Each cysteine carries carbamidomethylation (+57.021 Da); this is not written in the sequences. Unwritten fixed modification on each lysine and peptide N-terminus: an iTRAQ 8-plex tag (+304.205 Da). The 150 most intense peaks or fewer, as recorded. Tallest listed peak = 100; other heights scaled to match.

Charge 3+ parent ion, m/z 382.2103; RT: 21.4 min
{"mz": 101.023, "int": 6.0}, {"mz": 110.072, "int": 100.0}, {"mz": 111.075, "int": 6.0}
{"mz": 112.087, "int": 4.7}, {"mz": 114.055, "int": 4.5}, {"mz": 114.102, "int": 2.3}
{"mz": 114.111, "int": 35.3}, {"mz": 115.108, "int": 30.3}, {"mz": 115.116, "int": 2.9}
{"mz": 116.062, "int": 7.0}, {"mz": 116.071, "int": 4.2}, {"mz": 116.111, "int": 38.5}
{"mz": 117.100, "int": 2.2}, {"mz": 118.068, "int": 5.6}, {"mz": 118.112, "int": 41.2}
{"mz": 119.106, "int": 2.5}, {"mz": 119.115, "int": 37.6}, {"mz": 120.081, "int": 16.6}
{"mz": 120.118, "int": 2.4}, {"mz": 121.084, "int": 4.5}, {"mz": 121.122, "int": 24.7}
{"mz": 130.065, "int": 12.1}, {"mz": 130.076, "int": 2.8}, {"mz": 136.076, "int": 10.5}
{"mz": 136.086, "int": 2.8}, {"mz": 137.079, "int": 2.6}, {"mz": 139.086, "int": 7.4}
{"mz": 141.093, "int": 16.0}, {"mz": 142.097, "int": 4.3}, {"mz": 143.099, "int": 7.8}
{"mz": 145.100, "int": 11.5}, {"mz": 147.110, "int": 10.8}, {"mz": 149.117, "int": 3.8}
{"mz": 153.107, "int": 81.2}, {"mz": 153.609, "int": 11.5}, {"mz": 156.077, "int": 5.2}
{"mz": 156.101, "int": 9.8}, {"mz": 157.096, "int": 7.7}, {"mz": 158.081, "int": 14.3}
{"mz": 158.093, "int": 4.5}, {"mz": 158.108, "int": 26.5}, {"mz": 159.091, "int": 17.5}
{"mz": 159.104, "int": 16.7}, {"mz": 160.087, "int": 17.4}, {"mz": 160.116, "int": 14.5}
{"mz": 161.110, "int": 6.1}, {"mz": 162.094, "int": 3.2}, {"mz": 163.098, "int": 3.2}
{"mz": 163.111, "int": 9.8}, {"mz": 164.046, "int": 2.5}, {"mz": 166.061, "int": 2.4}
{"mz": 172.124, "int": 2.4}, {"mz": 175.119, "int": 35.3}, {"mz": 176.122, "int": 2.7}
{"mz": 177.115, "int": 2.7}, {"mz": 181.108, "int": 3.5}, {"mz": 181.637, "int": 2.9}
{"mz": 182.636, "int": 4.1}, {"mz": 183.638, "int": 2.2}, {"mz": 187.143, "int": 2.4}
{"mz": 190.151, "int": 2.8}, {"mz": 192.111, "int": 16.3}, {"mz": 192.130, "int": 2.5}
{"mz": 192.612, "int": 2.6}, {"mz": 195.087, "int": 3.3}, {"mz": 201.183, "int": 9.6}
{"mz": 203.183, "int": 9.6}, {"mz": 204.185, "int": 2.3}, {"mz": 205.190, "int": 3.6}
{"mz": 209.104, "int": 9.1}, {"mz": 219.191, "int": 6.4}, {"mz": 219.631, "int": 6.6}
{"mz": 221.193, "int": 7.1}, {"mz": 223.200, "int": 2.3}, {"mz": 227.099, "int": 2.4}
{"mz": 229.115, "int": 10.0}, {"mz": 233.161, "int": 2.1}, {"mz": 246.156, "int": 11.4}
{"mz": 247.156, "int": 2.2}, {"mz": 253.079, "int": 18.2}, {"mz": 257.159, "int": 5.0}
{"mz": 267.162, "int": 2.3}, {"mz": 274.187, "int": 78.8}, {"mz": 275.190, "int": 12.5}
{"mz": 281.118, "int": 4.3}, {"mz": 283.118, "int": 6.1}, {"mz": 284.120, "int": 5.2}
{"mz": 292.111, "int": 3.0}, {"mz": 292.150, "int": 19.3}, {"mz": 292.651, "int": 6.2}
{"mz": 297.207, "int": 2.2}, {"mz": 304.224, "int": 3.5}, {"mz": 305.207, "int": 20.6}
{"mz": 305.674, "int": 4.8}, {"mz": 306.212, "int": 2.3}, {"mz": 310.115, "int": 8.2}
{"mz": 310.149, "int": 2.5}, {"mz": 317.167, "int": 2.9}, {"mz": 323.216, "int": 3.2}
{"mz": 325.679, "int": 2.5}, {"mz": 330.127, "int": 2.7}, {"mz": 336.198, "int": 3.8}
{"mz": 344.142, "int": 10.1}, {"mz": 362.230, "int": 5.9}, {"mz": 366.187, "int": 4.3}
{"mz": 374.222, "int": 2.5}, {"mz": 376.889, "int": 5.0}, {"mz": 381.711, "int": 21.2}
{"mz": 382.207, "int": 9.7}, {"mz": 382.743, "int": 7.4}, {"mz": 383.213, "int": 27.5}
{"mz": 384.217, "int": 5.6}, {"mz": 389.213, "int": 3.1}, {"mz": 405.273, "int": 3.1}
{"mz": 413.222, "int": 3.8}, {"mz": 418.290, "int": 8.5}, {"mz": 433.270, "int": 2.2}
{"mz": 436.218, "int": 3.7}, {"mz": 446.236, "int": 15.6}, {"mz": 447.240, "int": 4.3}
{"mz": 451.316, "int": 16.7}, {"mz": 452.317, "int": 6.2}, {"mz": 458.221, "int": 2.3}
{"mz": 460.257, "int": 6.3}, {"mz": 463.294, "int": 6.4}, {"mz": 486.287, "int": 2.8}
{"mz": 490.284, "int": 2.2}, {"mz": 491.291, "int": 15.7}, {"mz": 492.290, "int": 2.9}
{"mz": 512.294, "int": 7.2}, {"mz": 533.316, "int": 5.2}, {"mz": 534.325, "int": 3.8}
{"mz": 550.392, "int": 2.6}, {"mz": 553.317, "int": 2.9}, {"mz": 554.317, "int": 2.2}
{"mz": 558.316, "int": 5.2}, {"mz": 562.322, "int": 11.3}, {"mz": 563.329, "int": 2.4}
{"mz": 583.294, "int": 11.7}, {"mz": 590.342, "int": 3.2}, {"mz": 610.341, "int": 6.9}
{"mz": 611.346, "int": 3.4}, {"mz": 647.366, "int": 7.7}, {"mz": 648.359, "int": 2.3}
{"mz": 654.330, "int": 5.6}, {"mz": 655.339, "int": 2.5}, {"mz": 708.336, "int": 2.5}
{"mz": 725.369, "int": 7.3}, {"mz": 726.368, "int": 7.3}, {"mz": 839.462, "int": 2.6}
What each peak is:
y1: 175.119
y2: 274.187
y3: 389.213
y4: 446.236
y5: 583.294
y5^2+: 292.150
y6: 654.330
b1: 491.291
b2: 562.322
b5^2+: 436.218
y1-NH3: 158.093
y2-NH3: 257.159
a1: 463.294
parent^3+: 382.207
int(HGD): 310.115
imm. H: 110.072
imm. R-NH3: 112.087
imm. W: 159.091
tag reporter: 114.102
tag reporter: 114.111
tag reporter: 115.108
tag reporter: 115.116
tag reporter: 116.111
tag reporter: 118.112
tag reporter: 119.106
tag reporter: 119.115
tag reporter: 120.118
tag reporter: 121.122
imm. H isotope: 111.075
y1 isotope: 176.122
y2 isotope: 275.190
y5^2+ isotope: 292.651
y4 isotope: 447.240
b1 isotope: 492.290
b2 isotope: 563.329
y6 isotope: 655.339
Top hit: WAHGDVR, probability 0.99
Modifications: only the fixed ones
Molecular formula: C44[13C]7H77N16[15N]O13
Calculated mass: 1143.6092 Da
Observed mass: 1143.609 Da
Cleavage: one end was not made by the enzyme
Residues the ladder does not order: none

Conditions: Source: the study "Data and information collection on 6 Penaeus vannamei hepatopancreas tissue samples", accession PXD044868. Species sampled: Penaeus vannamei. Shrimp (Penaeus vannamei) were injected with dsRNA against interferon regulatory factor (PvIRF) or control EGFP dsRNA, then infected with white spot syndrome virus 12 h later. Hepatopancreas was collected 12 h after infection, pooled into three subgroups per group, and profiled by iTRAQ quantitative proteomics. Conditions of this sample: material: hepatopancreas; treatment: white spot syndrome virus infection; time: 12 h post infection. Cleaved with trypsin. Instrument for these spectra: Q Exactive HF.